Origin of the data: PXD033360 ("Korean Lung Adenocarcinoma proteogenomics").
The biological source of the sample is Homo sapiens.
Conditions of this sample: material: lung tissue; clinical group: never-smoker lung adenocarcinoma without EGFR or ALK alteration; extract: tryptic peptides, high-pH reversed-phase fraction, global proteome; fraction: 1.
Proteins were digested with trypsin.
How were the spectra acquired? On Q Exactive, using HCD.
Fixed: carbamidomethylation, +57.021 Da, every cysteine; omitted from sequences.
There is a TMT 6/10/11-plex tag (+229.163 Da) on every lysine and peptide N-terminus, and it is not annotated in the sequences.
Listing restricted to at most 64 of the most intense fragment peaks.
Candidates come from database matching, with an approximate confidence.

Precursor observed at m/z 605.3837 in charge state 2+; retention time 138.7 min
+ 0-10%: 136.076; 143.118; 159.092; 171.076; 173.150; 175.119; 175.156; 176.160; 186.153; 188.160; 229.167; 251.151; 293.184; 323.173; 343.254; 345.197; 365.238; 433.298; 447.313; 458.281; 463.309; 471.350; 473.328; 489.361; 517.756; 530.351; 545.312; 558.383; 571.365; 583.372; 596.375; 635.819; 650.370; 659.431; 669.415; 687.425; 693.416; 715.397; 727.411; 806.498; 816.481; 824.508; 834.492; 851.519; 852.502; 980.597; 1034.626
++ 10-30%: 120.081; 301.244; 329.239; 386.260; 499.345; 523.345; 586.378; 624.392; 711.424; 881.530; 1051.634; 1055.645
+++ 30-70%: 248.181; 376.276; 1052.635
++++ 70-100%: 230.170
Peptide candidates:
- VGLSTFK (0.99)
Molecular formula: C51[13C]8H98N10[15N]2O14
Theoretical neutral mass: 1208.7535 Da
Precursor mass error: -0.5 ppm
Species: Homo sapiens
Measured neutral mass: 1208.753 Da
Residues the ladder does not order: none
Assignments: 120.081 [Imm-F] | 230.170 [intact tag] | 301.244 [a1] | 329.239 [b1] | 376.276 [y1] | 386.260 [b2] | 471.350 [a3] | 499.345 [b3] | 523.345 [y2] | 558.383 [a4] | 586.378 [b4] | 596.375 [precursor-H2O++] | 624.392 [y3] | 659.431 [a5] | 669.415 [b5-H2O] | 687.425 [b5] | 693.416 [y4-H2O] | 711.424 [y4] | 806.498 [y5-H2O] | 816.481 [b6-H2O] | 824.508 [y5] | 834.492 [b6] | 881.530 [y6]